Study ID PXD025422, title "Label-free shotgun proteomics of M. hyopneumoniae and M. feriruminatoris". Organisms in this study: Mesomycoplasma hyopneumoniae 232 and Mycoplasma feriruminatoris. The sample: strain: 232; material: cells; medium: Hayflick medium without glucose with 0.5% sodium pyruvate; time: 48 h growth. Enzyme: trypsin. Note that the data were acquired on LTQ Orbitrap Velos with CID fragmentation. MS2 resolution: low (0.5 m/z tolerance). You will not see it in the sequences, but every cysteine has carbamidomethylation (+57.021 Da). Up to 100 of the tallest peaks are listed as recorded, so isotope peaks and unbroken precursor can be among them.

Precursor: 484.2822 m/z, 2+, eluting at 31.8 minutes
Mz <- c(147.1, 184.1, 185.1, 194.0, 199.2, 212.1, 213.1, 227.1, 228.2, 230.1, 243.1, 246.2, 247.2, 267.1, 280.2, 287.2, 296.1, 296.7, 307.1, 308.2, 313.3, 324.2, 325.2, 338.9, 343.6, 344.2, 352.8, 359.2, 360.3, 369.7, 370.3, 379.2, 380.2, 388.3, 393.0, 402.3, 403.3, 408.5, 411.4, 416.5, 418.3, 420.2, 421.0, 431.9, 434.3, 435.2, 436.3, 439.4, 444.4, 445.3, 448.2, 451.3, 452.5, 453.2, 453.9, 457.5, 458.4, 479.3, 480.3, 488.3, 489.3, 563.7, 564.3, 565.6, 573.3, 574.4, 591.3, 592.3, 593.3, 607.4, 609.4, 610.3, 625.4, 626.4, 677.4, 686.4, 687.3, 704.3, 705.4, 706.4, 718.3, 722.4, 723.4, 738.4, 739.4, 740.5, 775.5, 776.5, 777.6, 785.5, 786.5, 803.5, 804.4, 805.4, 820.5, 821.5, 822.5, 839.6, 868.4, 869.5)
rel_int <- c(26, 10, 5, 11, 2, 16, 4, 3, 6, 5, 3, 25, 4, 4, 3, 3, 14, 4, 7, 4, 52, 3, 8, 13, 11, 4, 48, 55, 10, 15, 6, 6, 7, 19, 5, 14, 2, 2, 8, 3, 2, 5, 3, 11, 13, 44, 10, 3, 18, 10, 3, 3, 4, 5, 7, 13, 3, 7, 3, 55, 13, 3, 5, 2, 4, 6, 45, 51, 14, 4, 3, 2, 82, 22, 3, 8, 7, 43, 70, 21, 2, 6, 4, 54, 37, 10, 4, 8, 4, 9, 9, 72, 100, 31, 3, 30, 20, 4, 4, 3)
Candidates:
#1 QTIHELVK, probability 99%
Modifications: none | Molecular formula: C43H74N12O13 | Calculated monoisotopic mass: 966.5498 Da | Mass error: +0.0 ppm | Explained intensity: 59% | Bonds covered: 7 of 7 | Precursor neutral mass: 966.550 Da
Identified fragments:
- 804.4: b7-NH3
- 625.4: y5
- 705.4: b6-NH3
- 488.3: y4
- 359.2: y3
- 738.4: y6
- 313.3: y5^2+
- 592.3: b5-NH3
- 591.3: b5-H2O
- 704.3: b6-H2O
- 805.4: b7-NH3 isotope
- 821.5: b7
- 147.1: y1
- 246.2: y2
- 626.4: y5 isotope
- 706.4: b6-NH3 isotope
- 822.5: b7 isotope
- 212.1: b2-H2O
- 369.7: y6^2+
- 593.3: b5-NH3 isotope
- 489.3: y4 isotope
- 360.3: y3 isotope
- 325.2: b3-H2O
- 228.2: y2-H2O
- 722.4: b6
- 230.1: b2
- 607.4: y5-H2O
- 839.6: y7
- 609.4: b5